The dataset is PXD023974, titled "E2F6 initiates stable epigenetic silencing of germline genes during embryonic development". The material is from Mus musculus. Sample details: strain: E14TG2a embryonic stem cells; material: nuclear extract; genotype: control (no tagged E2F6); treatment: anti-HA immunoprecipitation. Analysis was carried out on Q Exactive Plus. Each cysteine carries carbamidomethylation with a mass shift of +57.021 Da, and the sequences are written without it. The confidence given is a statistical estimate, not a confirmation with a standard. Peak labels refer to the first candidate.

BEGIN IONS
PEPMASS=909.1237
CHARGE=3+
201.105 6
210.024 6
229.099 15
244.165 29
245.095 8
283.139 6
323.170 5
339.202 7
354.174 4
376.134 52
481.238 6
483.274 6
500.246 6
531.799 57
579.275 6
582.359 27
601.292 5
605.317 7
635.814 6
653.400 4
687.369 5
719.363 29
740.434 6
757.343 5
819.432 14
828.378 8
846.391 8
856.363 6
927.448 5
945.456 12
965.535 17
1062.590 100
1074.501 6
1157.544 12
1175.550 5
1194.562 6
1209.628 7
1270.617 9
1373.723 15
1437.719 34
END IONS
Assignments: 201.105: int PM-CO, 229.099: int PM, 244.165: y(2), 245.095: int M(ox)P, 283.139: b(4)-H2O, 323.170: int PPQ, 339.202: int PIQ, 354.174: b(5)-H2O, 376.134: int PMM(ox), 481.238: int PPQSA, 483.274: y(9)²⁺, 500.246: b(6), 531.799: y(10)²⁺, 582.359: y(5), 601.292: b(7), 605.317: y(11)²⁺, 653.400: y(6), 687.369: y(13)-CH4SO²⁺, 719.363: y(13)²⁺, 740.434: y(7), 757.343: b(9)-H2O, 828.378: b(10)-H2O, 846.391: b(10), 927.448: b(11)-H2O, 945.456: b(11), 965.535: y(9), 1062.590: y(10), 1074.501: b(12), 1157.544: b(13)-H2O, 1175.550: b(13), 1209.628: y(11), 1270.617: b(14)-H2O, 1373.723: y(13)-CH4SO, 1437.719: y(13)
Possible sequences:
1. AAASAQTSSAVETLPMM(ox)PPQSAPIQPK - 95%
Mods: oxidation on M17; Chemical formula: C116H193N31O40S2; Calculated mass: 2724.3463 Da; Precursor error: +1.1 ppm; Source protein: Treacle protein (Tcof1, O08784); Position in protein: 937-963